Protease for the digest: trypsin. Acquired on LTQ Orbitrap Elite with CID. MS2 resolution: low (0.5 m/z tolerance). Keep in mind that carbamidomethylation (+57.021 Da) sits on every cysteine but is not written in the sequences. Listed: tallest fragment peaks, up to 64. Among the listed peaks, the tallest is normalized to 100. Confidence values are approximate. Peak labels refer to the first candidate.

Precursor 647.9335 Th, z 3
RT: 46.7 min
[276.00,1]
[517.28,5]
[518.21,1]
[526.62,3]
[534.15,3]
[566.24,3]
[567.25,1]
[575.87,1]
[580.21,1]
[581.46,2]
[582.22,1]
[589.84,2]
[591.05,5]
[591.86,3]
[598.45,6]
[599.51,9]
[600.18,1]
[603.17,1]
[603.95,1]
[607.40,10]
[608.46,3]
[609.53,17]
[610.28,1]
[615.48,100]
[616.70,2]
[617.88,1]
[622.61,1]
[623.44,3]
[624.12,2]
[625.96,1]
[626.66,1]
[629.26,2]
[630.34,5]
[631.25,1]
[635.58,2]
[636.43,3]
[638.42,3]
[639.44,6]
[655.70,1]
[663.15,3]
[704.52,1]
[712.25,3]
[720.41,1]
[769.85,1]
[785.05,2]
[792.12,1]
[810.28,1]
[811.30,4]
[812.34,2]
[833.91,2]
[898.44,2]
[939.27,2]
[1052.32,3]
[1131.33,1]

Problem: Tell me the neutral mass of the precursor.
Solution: Neutral mass: 1940.779 Da; formula: (m/z − 1.00728) × 3.

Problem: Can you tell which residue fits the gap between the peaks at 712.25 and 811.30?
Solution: A residue mass of 99.07, that of valine (V), matches the observed gap of 99.05.

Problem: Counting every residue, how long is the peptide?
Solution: 16 residues.

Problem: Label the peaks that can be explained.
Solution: 526.62 = b_10-H3PO4^2; 534.15 = y_4; 566.24 = y_9^2; 591.05 = b_11-H3PO4^2; 607.40 = y_10-NH3^2; 615.48 = precursor-H3PO4^3; 663.15 = y_5; 712.25 = b_6; 811.30 = b_7; 812.34 = b_7 isotope; 833.91 = b_14^2; 1052.32 = b_10-H3PO4

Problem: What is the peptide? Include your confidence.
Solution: KPEIEDVGS[Phospho]DEEEEEK [0.99]

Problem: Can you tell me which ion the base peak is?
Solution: At m/z 615.48 the ion is precursor-H3PO4^3, which denotes the whole peptide after loss of phosphoric acid.

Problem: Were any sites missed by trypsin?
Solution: Zero.

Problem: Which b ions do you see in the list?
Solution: b6, b7 and b14.

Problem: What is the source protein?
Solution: Heat shock protein HSP 90-alpha (Hsp90aa1, P07901), residues 255 to 270.